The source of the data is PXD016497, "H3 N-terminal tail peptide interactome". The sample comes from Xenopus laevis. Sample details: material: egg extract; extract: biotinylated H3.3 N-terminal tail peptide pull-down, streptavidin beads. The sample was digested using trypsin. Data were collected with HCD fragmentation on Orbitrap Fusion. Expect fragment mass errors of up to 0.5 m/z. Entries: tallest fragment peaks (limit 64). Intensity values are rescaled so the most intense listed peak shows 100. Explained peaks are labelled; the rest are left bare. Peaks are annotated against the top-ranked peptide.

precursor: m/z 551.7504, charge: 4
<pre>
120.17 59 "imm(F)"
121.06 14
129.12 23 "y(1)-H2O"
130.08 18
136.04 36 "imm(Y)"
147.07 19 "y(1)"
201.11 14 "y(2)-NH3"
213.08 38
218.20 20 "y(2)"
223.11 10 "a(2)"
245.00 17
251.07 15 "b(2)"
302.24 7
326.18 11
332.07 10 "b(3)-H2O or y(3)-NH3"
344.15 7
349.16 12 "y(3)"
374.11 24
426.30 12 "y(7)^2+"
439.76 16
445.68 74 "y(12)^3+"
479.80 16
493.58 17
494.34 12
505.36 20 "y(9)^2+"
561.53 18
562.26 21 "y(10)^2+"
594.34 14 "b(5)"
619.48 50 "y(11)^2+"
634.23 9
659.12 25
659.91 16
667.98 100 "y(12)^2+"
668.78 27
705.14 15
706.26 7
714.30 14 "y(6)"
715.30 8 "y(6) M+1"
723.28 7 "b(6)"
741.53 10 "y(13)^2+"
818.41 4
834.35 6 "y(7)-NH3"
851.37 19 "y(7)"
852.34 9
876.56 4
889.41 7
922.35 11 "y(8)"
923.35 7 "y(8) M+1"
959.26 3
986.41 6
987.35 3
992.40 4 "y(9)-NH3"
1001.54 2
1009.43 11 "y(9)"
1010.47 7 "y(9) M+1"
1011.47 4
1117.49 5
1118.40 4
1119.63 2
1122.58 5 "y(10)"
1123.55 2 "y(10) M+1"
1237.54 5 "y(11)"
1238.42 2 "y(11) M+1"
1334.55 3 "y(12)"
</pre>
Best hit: YSVDEEFPDLSAHNNHMAK
Confidence: near certain
PTMs: none
Molecular formula: C95H138N26O33S
Share of listed intensity explained: 63%
Bonds covered: 13 of 18
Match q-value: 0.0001
Measured neutral mass: 2202.972 Da